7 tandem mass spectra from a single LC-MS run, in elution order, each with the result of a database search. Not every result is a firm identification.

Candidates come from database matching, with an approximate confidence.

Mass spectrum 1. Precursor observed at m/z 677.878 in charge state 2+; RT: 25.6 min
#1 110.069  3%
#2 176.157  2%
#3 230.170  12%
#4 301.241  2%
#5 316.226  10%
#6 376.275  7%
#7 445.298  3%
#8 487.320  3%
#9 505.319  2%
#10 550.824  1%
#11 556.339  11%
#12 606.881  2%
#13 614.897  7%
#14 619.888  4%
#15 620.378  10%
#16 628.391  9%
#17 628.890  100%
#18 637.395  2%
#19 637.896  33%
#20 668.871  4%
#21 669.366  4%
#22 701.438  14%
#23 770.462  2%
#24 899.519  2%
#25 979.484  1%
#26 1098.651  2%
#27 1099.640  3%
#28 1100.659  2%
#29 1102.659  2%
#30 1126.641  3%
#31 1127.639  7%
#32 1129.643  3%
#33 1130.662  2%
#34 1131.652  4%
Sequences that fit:
  (tmt)-TRS(ph)PVEK(tmt) (very likely, 95%)
Chemical formula: C50[13C]8H102N13[15N]2O19P
Calculated monoisotopic mass: 1353.7423 Da
Matched peaks: 230.170 (intact tag), 376.275 (y1), 487.320 (b2), 505.319 (y2), 556.339 (b3-H3PO4), 628.890 (precursor-H3PO4++), 668.871 (precursor-H2O++), 669.366 (precursor-NH3++), 701.438 (y4), 770.462 (y5-H3PO4), 979.484 (b6)

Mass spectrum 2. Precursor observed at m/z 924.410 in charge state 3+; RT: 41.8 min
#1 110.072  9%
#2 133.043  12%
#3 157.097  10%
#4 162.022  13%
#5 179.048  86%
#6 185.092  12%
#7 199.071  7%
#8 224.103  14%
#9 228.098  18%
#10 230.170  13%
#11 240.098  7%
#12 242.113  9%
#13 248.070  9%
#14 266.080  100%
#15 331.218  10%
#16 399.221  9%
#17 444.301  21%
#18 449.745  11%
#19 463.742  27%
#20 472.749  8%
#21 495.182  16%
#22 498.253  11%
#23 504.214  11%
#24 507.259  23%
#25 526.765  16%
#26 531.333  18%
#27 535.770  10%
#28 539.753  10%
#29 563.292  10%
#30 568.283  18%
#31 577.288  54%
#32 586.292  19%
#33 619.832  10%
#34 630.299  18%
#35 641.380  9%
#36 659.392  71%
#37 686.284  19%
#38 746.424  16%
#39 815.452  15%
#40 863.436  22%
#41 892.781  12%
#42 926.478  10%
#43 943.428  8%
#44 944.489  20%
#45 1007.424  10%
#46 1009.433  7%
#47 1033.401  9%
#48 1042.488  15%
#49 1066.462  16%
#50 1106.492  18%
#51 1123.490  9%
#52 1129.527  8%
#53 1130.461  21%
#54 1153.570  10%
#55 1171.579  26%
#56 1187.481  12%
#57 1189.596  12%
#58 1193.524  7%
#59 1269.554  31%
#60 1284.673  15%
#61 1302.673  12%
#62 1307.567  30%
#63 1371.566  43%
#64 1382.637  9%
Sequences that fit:
  (tmt)-TLSQSS(ph)ESGTLPSGPPGHTM(ox)EVSC(cam) (very likely, 95%)
Chemical formula: C107[13C]4H181N29[15N]O46PS2
Calculated monoisotopic mass: 2770.2030 Da
Matched peaks: 110.072 (imm H), 133.043 (imm C(cam)), 157.097 (int(PS-CO)), 179.048 (y1), 185.092 (int(PS)), 224.103 (int(PSG-H2O)), 230.170 (intact tag), 242.113 (int(PSG)), 248.070 (y2-H2O), 266.080 (y2), 331.218 (b1), 399.221 (int(TLPS)), 444.301 (b2), 531.333 (b3), 641.380 (b4-H2O), 659.392 (b4), 686.284 (y13++), 746.424 (b5), 815.452 (b6-H3PO4), 944.489 (b7-H3PO4), 1033.401 (y9), 1066.462 (y10-CH4SO), 1123.490 (y11-CH4SO), 1130.461 (y10), 1187.481 (y11), 1189.596 (b10-H3PO4), 1269.554 (b10-H2O), 1302.673 (b11-H3PO4), 1307.567 (y13-CH4SO), 1371.566 (y13), 1382.637 (b11-H2O)

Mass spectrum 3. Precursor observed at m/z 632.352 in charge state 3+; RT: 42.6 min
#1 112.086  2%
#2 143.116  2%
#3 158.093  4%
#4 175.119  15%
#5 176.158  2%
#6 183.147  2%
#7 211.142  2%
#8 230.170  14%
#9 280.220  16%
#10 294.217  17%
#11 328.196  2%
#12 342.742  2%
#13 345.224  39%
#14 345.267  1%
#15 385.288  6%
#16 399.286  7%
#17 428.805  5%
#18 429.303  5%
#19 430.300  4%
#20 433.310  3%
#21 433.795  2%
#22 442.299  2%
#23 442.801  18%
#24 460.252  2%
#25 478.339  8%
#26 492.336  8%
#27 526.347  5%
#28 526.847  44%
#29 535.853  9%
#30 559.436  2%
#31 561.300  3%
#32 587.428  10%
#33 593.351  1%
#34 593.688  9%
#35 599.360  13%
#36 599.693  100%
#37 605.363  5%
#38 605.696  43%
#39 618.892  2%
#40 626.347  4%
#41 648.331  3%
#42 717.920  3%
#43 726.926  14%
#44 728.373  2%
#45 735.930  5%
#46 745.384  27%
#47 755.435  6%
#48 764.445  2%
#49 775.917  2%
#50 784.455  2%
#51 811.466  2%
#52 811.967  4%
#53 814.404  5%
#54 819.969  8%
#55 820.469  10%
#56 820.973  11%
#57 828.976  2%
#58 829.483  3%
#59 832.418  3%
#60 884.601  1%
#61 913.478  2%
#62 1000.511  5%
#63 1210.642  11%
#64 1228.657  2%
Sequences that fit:
  (tmt)-K(tmt)PLSVS(ph)PSTDGLR (near certain, 99%)
Chemical formula: C74[13C]8H142N19[15N]2O27P
Calculated monoisotopic mass: 1894.0331 Da
Matched peaks: 112.086 (imm R-NH3), 158.093 (y1-NH3), 175.119 (y1), 183.147 (int(PL-CO)), 211.142 (int(PL)), 230.170 (intact tag), 294.217 (b1++), 328.196 (y3-NH3), 342.742 (b2++), 345.224 (y3), 399.286 (b3++), 433.795 (b4-H2O++), 442.801 (b4++), 460.252 (y4), 492.336 (b5++), 526.847 (b6-H3PO4++), 559.436 (a1), 561.300 (y5), 587.428 (b1), 599.693 (precursor-H3PO4+++), 618.892 (b8-H3PO4++), 626.347 (precursor-H2O+++), 648.331 (y6), 726.926 (b10-H3PO4++), 745.384 (y7), 755.435 (b11-H3PO4++), 775.917 (b10++), 814.404 (y8-H3PO4), 884.601 (b4), 913.478 (y9-H3PO4), 1000.511 (y10-H3PO4), 1210.642 (y12-H3PO4)

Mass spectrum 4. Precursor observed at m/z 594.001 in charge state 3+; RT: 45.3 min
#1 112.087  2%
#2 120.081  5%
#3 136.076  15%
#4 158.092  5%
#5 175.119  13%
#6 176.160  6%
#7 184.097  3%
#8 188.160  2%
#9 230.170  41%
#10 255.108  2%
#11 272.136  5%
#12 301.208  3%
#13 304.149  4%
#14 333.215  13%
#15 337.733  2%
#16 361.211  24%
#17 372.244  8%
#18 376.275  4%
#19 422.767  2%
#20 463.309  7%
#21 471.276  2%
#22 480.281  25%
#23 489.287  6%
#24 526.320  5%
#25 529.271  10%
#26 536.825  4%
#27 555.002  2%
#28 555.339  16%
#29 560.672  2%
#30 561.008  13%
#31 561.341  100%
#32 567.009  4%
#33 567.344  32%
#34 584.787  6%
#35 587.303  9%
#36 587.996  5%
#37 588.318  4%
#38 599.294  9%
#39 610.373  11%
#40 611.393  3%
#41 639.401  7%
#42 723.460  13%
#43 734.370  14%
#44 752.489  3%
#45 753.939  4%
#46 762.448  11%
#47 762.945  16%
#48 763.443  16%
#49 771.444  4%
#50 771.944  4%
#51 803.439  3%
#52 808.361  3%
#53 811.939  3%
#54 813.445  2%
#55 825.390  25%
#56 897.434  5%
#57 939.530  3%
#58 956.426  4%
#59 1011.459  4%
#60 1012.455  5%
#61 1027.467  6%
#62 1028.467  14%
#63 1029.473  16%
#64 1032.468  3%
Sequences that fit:
  (tmt)-SK(tmt)S(ph)TDIFSK(tmt) (very likely, 85%)
  (tmt)-S(ph)K(tmt)STDIFSK(tmt) (long shot, 15%)
Positional isomers that this scan does not fully resolve.
Chemical formula: C68[13C]12H134N14[15N]3O25P
Calculated monoisotopic mass: 1778.9788 Da
Matched peaks, taking the likeliest candidate: 120.081 (imm F), 230.170 (intact tag), 337.733 (b2++), 372.244 (b3-H3PO4++), 376.275 (y1), 422.767 (b4-H3PO4++), 463.309 (y2), 480.281 (b5-H3PO4++), 529.271 (b5++), 536.825 (b6-H3PO4++), 561.341 (precursor-H3PO4+++), 587.996 (precursor-H2O+++), 588.318 (precursor-NH3+++), 610.373 (y3), 723.460 (y4), 939.530 (y6)
Probably co-isolated: (tmt)-MPEFYNR [z=2] - 175.119 (y1), 587.303 (b3), 599.294 (y4), 734.370 (b4), 825.390 (y6), 897.434 (b5)

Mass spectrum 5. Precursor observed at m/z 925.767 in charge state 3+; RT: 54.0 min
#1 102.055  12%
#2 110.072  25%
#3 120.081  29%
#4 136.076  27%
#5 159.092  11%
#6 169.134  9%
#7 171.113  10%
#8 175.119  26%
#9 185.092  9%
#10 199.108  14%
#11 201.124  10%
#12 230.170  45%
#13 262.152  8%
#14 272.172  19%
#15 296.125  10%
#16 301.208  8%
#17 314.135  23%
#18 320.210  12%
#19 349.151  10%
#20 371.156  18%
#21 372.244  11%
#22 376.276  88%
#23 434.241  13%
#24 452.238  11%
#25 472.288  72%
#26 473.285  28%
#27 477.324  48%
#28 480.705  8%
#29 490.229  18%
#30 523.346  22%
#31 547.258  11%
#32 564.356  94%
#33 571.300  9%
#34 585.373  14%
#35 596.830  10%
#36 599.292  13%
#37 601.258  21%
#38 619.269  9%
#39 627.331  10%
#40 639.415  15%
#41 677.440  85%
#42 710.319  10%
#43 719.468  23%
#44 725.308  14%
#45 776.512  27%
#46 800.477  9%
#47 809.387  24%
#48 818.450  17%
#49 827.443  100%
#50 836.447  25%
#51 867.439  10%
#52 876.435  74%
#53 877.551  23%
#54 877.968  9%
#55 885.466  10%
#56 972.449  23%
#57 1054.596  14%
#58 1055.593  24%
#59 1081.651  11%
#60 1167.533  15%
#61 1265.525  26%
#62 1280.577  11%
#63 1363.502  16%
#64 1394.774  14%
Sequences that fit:
  (tmt)-AAS(ph)ADS(ph)TTEGTPTDGFTVLSTK(tmt) (toss-up, 60%)
  (tmt)-AAS(ph)ADST(ph)TEGTPTDGFTVLSTK(tmt) (long shot, 20%)
  (tmt)-AAS(ph)ADSTT(ph)EGTPTDGFTVLSTK(tmt) (long shot, 10%)
  (tmt)-AAS(ph)ADSTTEGT(ph)PTDGFTVLSTK(tmt) (long shot, 5%)
Positional isomers that this scan does not fully resolve.
Matched peaks, taking the likeliest candidate: 102.055 (imm E), 120.081 (imm F), 230.170 (intact tag), 296.125 (int(PTD-H2O)), 301.208 (b1), 314.135 (int(PTD)), 371.156 (int(PTDG)), 372.244 (b2), 376.276 (y1), 477.324 (y2), 564.356 (y3), 619.269 (int(PTDGFT)), 627.331 (b5-H3PO4), 677.440 (y4), 725.308 (b5), 776.512 (y5), 877.551 (y6), 1081.651 (y8), 1363.502 (b11-H2O), 1394.774 (y11)

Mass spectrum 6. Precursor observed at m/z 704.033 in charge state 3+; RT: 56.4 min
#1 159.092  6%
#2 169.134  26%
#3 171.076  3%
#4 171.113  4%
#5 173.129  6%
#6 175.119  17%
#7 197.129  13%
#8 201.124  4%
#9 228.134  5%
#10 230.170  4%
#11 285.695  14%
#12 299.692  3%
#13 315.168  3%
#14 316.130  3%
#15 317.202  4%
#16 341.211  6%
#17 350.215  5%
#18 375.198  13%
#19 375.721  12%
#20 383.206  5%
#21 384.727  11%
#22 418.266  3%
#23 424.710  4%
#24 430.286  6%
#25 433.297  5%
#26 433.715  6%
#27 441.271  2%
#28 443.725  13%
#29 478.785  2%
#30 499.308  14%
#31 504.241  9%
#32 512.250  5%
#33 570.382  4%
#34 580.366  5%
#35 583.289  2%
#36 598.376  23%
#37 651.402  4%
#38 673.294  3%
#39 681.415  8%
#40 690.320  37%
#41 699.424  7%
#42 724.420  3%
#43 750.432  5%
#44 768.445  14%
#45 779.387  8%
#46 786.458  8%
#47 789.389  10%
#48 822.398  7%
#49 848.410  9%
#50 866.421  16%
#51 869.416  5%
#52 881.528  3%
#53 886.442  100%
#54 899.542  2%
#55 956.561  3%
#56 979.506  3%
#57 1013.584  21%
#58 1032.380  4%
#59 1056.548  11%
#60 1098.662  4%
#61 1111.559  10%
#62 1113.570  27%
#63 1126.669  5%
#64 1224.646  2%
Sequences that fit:
  (tmt)-SLS(ph)VTSLGGLPVWEAER (near certain, 99%)
Chemical formula: C88[13C]4H150N22[15N]O31P
Calculated monoisotopic mass: 2109.0710 Da
Matched peaks: 159.092 (imm W), 169.134 (int(PV-CO)), 171.113 (int(LG)), 173.129 (int(VT-CO)), 175.119 (y1), 197.129 (int(PV)), 201.124 (int(VT)), 228.134 (int(LGG)), 230.170 (intact tag), 315.168 (int(SLGG)), 316.130 (int(WE)), 317.202 (b1), 375.198 (y3), 383.206 (int(PVW)), 430.286 (b2), 443.725 (y7++), 499.308 (b3-H3PO4), 504.241 (y4), 512.250 (int(PVWE)), 583.289 (int(PVWEA)), 598.376 (b4-H3PO4), 673.294 (y5-NH3), 690.320 (y5), 699.424 (b5-H3PO4), 779.387 (b5-H2O), 786.458 (b6-H3PO4), 789.389 (y6), 866.421 (b6-H2O), 869.416 (y7-NH3), 886.442 (y7), 899.542 (b7-H3PO4), 956.561 (b8-H3PO4), 979.506 (b7-H2O), 1013.584 (b9-H3PO4), 1056.548 (y9), 1111.559 (b9), 1113.570 (y10), 1126.669 (b10-H3PO4), 1224.646 (b10)

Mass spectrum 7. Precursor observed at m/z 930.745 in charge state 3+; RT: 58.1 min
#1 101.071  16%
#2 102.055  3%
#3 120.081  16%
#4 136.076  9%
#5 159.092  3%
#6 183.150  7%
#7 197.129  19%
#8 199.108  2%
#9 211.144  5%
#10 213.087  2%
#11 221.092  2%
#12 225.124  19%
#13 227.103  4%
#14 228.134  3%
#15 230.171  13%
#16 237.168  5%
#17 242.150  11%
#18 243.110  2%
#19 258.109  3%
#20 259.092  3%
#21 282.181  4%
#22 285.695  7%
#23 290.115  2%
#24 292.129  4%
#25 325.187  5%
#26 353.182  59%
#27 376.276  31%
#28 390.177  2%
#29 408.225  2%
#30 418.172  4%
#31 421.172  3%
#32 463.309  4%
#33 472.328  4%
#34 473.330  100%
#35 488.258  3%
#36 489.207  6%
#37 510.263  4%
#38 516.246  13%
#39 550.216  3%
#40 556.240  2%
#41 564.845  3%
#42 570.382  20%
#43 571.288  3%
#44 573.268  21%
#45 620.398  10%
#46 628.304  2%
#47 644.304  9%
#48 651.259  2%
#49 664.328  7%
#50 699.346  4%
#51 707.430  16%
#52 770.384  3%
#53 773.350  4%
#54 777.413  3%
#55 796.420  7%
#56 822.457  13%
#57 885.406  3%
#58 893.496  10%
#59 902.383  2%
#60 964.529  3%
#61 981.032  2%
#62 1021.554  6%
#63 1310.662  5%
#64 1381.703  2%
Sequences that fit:
  (ac)-S(ph)LQYGAEETPLAGS(ph)YGAADSFPK(tmt) (near certain, 98%)
Chemical formula: C115[13C]4H179N26[15N]O46P2
Calculated monoisotopic mass: 2789.2077 Da
Matched peaks: 101.071 (imm Q), 102.055 (imm E), 120.081 (imm F), 136.076 (imm Y), 183.150 (int(PL-CO)), 199.108 (int(TP)), 211.144 (int(PL)), 221.092 (int(YG)), 225.124 (b2-H3PO4), 230.171 (intact tag), 237.168 (y2++), 242.150 (int(LQ)), 258.109 (int(GAE)), 259.092 (int(EE)), 282.181 (int(PLA)), 292.129 (int(QY)), 353.182 (b3-H3PO4), 376.276 (y1), 421.172 (int(YGAE)), 473.330 (y2), 516.246 (b4-H3PO4), 573.268 (b5-H3PO4), 620.398 (y3), 644.304 (b6-H3PO4), 707.430 (y4), 773.350 (b7-H3PO4), 796.420 (y14-H3PO4++), 822.457 (y5), 893.496 (y6), 902.383 (b8-H3PO4), 964.529 (y7), 1021.554 (y8), 1310.662 (y11-H3PO4), 1381.703 (y12-H3PO4)

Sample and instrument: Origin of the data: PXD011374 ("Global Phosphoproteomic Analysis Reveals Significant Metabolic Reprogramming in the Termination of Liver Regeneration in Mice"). The sample was taken from Mus musculus. Liver lysed in 8 M urea, reduced, alkylated and trypsin-digested. Peptides TMT-labelled and pooled, fractionated by high-pH reverse-phase HPLC into 12 fractions, IMAC phosphopeptide enrichment, then LC-MS/MS on a Q Exactive Plus. The protein sample was treated with trypsin for digestion. Setup: Q Exactive Plus, HCD.